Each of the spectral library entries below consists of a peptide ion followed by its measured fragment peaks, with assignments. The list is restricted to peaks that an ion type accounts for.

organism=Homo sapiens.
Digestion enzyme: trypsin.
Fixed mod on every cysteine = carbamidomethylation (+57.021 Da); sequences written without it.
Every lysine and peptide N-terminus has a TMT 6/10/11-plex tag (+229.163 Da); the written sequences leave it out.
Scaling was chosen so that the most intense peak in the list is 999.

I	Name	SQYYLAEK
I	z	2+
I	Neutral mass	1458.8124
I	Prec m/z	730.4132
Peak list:
> [136.0754,34] (immonium Y)
> [230.1703,999] (intact tag)
> [289.2086,119] (a1)
> [317.2019,284] (b1)
> [376.2766,350] (y1)
> [417.2667,134] (a2)
> [427.2499,36] (b2-H2O)
> [445.2599,405] (b2)
> [487.3098,53] (y2-H2O)
> [505.3216,177] (y2)
> [576.3538,333] (y3)
> [580.3303,157] (a3)
> [608.3241,428] (b3)
> [689.4396,237] (y4)
> [743.3943,203] (a4)
> [771.3875,416] (b4)
> [852.5059,228] (y5)
> [884.4724,302] (b5)
> [955.5177,187] (b6)
> [1015.5731,182] (y6)
> [1084.5525,150] (b7)
> [1126.5990,38] (y7-NH3)
Reliability: confident, 99%

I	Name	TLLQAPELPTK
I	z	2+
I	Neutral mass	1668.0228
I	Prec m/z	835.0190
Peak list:
> [230.1699,605] (intact tag)
> [303.2285,132] (a1)
> [331.2182,312] (b1)
> [444.3037,263] (b2)
> [574.3788,585] (y3)
> [685.4420,999] (b4)
> [756.4910,210] (b5)
> [913.5634,253] (y6)
Reliability: confident, 99%